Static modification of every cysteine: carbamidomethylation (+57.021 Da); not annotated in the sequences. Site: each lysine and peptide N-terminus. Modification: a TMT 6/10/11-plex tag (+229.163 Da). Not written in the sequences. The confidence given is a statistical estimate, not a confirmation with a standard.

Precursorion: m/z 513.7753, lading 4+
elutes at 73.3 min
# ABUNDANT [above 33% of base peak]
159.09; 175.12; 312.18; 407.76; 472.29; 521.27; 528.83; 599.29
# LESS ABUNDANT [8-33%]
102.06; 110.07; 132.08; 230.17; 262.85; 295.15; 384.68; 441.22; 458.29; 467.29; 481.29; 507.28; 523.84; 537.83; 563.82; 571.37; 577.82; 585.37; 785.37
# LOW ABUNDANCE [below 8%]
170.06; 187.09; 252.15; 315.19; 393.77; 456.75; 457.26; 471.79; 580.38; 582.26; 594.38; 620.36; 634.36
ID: T[Phospho]GSKELLWSAEHR
Match probability: 0.80
Other candidates: TGS[Phospho]KELLWSAEHR, probability 0.15
Organism: Mus musculus
Observed mass: 2051.072 Da
Identified fragments for the leading candidate: 159.09: W immonium; 472.29: b5-H3PO4^2; 528.83: b6-H3PO4^2; 521.27: b5^2; 599.29: y5; 312.18: y2; 175.12: y1; 407.76: b4-H3PO4^2; 785.37: y6; 110.07: H immonium; 577.82: b6^2; 230.17: tag ion; 585.37: b7-H3PO4^2; 384.68: y6-NH3^2; 295.15: y2-NH3; 441.22: y3; 102.06: E immonium; 634.36: b7^2; 456.75: b4^2; 457.26: b3-H3PO4; 582.26: y5-NH3

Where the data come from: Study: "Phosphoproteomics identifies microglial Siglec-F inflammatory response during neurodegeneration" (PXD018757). Taxonomy: Mus musculus. Sample details: method: TMT labelled, phosphopeptide enrichment, LC-MS/MS. The protein sample was treated with trypsin for digestion. Which fragmentation method? HCD.